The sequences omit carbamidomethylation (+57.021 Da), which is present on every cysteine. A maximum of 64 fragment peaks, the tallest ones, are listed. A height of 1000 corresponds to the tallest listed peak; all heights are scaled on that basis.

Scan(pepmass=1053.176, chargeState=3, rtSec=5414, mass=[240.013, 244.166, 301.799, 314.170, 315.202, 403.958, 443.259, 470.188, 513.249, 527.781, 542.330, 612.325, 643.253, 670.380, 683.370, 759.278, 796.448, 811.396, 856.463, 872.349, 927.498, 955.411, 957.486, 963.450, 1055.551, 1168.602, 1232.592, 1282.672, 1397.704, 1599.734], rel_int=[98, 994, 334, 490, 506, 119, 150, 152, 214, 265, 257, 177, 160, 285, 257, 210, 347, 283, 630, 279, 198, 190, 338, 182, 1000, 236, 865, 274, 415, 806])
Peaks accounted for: y2 (244.166), b3 (314.170), y3 (315.202), y4 (443.259), y9^2 (527.781), y5 (542.330), y6 (670.380), b6 (683.370), b7 (796.448), y7 (856.463), b8 (927.498), y18^2 (963.450), b11-CH4SO (1168.602), b11 (1232.592), y11 (1282.672), y12 (1397.704), y14 (1599.734)
Top hit: LAEIQQLMGM(+15.99)TPASASDDDLPTWQVQAPK - 75% / LAEIQQLM(+15.99)GMTPASASDDDLPTWQVQAPK - 25%
Organism: Sordaria macrospora; Measured neutral mass: 3156.506 Da

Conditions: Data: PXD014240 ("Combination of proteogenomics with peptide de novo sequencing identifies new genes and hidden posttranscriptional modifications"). Material from Sordaria macrospora was analysed. Sample conditions: strain: R19027 (wild type); genotype: wild type; genome: PRJNA391581; material: mycelium; time: 7 days; medium: BMM liquid medium; method: trypsin digestion, pH 8. Proteolysis was carried out with trypsin.